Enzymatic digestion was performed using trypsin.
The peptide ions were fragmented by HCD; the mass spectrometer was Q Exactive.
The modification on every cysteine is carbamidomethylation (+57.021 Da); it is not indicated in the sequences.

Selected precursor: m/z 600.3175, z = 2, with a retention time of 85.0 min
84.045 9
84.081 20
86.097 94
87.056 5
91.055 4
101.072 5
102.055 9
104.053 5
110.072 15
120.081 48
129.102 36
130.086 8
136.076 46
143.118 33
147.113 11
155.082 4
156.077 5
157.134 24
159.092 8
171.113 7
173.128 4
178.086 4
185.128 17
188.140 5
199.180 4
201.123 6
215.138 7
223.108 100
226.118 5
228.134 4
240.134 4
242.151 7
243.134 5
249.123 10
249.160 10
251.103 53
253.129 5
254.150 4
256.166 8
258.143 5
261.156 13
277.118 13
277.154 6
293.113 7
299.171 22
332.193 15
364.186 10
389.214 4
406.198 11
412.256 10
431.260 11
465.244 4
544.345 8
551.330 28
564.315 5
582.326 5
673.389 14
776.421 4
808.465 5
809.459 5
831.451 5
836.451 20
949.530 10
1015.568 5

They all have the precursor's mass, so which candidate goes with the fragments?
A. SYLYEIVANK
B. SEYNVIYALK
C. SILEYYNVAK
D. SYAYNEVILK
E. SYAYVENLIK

Choose A, SYLYEIVANK.

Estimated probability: 99%
Interpreted peaks:
147.113: y1+
261.156: y2+
332.193: y3+
431.260: y4+
544.345: y5+
673.389: y6+
836.451: y7+
949.530: y8+
251.103: b2+
364.186: b3+
129.102: y1-H2O+
130.086: y1-NH3+
223.108: a2+
143.118: int(VA-CO)
171.113: int(VA)
215.138: int(EI-CO)
243.134: int(EI)
249.160: int(YL-CO)
277.154: int(YL)
293.113: int(YE)
406.198: int(LYE)
84.045: immonium E-H2O
84.081: immonium K-NH3
86.097: immonium L/I
87.056: immonium N
102.055: immonium E
136.076: immonium Y